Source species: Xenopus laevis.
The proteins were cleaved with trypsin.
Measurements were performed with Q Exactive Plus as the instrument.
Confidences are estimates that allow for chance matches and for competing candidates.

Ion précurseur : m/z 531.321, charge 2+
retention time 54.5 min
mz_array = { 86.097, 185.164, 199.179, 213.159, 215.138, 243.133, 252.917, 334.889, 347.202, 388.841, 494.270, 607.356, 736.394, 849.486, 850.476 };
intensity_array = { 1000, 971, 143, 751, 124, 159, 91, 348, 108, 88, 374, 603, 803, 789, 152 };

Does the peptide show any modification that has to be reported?
No, nothing to report.

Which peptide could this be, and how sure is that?
VLIEIFATR
How sure: 99%

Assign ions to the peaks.
86.097 [Imm-L/I] | 185.164 [a2] | 213.159 [b2] | 215.138 [int. IE-CO] | 243.133 [int. IE] | 347.202 [y3] | 494.270 [y4] | 607.356 [y5] | 736.394 [y6] | 849.486 [y7]

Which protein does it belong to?
Annexin (anxa6.L, Q6GNT0), residues 457 to 465 (not unique: other genes encoding it, 1).

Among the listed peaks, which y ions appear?
y3, y4, y5, y6 and y7.

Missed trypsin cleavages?
Missed sites: 0.

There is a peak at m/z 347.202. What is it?
Peak m/z 347.202 -> y3: the last 3 residues (ATR), charge 1+.